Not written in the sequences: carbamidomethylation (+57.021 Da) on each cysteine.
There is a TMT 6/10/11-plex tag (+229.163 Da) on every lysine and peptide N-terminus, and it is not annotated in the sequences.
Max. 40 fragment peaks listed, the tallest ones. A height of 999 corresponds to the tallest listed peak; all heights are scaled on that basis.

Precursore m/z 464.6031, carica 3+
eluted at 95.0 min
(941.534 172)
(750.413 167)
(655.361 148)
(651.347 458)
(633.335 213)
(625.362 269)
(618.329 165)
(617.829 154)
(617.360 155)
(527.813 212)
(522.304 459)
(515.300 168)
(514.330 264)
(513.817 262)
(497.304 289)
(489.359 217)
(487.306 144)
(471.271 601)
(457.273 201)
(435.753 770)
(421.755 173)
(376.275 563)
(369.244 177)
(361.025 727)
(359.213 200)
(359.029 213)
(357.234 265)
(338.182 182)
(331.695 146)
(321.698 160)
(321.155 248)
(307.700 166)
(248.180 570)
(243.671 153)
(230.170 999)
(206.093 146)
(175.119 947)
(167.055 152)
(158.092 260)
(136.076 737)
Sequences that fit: {"RQQVEALYR": "secure, 99%"}
Molecular formula: C58[13C]4H103N18[15N]O17 | Calculated monoisotopic mass: 1390.7884 Da | Mass error: -0.7 ppm | Intensity explained: 58% | Backbone bonds with an ion: 7 of 8 | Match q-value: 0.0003 | Organism: Homo sapiens | Observed mass: 1390.787 Da | Residues whose order the peaks leave open: R1-Q2
Peak annotations: imm. Y = 136.076, y1-NH3+ = 158.092, y1+ = 175.119, cleaved tag = 230.170, y2-NH3+ = 321.155, b3++ = 321.698, y2+ = 338.182, b5++ = 435.753, b6++ = 471.271, b2-NH3+ = 497.304, b2+ = 514.330, y4+ = 522.304, b7++ = 527.813, b3-NH3+ = 625.362, y5-H2O+ = 633.335, y5+ = 651.347, y6+ = 750.413, b6+ = 941.534

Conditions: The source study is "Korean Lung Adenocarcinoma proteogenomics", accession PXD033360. The sample was sourced from Homo sapiens. Experimental condition: material: lung tissue; clinical group: never-smoker lung adenocarcinoma without EGFR or ALK alteration; extract: tryptic peptides, high-pH reversed-phase fraction, global proteome; fraction: 11. The digest was prepared with trypsin. Instrument = Q Exactive; fragmentation = HCD.